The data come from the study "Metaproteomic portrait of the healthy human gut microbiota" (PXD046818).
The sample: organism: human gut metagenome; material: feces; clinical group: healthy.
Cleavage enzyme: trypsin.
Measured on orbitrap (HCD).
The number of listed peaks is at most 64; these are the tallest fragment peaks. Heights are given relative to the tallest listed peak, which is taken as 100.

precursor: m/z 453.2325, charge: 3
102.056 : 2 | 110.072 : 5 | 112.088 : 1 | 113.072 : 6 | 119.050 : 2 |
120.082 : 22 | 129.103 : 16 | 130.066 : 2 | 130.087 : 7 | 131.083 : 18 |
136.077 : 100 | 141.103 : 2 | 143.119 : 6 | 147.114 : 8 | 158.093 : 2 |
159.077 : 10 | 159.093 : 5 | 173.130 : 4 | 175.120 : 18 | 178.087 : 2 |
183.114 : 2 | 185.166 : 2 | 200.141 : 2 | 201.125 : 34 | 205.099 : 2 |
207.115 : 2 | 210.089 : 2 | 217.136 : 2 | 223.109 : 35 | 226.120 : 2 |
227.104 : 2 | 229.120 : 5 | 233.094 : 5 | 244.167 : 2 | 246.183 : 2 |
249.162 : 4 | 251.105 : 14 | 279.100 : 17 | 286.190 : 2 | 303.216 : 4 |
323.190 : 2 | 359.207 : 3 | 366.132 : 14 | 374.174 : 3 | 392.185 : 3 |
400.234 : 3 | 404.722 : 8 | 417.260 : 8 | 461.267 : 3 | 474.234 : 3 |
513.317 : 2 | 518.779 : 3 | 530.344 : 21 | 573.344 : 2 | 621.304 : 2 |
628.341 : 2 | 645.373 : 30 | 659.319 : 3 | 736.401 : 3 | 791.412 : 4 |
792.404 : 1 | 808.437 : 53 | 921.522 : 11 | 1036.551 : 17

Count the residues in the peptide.
Number of residues: 11.

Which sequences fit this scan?
1. ASYDIYDLNKR (confidence 99%)

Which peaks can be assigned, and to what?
{"175.120": "y1+", "303.216": "y2+", "417.260": "y3+", "530.344": "y4+", "645.373": "y5+", "323.190": "y5++", "808.437": "y6+", "404.722": "y6++", "921.522": "y7+", "461.267": "y7++", "1036.551": "y8+", "518.779": "y8++", "159.077": "b2+", "158.093": "y1-NH3+", "286.190": "y2-NH3+", "400.234": "y3-NH3+", "513.317": "y4-NH3+", "628.341": "y5-NH3+", "791.412": "y6-NH3+", "131.083": "a2+", "201.125": "int(DI-CO)", "223.109": "int(SY-CO)", "229.120": "int(DI)", "233.094": "int(SY-H2O)", "251.105": "int(SY)", "279.100": "int(YD)", "366.132": "int(SYD)", "392.185": "int(YDI)", "112.088": "immonium R-NH3", "136.077": "immonium Y"}

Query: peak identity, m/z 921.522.
The signal at m/z 921.522 corresponds to y7+, namely the last 7 residues (IYDLNKR), charge 1+.

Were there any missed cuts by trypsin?
1 missed, following K10.

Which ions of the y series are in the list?
y1, y2, y3, y4, y5, y6, y7 and y8.